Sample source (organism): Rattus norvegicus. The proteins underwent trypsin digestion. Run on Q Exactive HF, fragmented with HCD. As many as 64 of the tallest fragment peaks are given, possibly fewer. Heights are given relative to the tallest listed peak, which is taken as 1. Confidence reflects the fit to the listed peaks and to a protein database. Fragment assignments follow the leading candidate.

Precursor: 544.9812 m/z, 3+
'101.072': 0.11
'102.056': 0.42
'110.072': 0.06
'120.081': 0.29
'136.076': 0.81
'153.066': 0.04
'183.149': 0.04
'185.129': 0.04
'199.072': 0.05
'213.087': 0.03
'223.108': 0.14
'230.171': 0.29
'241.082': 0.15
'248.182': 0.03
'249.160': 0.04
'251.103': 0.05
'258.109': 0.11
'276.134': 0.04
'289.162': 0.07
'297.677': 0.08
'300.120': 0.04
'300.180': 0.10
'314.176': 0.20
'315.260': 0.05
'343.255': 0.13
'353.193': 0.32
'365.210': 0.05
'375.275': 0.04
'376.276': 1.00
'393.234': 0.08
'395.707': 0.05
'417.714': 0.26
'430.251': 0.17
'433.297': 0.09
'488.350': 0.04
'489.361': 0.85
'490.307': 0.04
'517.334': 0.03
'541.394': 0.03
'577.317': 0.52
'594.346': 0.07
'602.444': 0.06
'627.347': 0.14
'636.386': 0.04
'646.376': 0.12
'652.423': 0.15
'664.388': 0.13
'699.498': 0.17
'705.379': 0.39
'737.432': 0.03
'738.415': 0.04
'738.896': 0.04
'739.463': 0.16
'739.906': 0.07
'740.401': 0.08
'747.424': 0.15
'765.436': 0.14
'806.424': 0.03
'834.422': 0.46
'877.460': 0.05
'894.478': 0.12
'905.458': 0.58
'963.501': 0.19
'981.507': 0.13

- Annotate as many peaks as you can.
  102.056 is E immonium; 120.081 is F immonium; 136.076 is Y immonium; 223.108 is SY-CO internal; 230.171 is tag ion; 251.103 is SY internal; 315.260 is a1; 343.255 is b1; 376.276 is y1; 489.361 is y2; 646.376 is b4-H2O; 652.423 is y3; 664.388 is b4; 739.463 is y4; 747.424 is b5-H2O; 765.436 is b5; 894.478 is b6; 963.501 is b7-H2O; 981.507 is b7

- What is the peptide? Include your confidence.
  [TMT6plex]-IFSSTESYLK[TMT6plex]
How sure: 0.99

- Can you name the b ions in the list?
  b1, b4, b5, b6 and b7.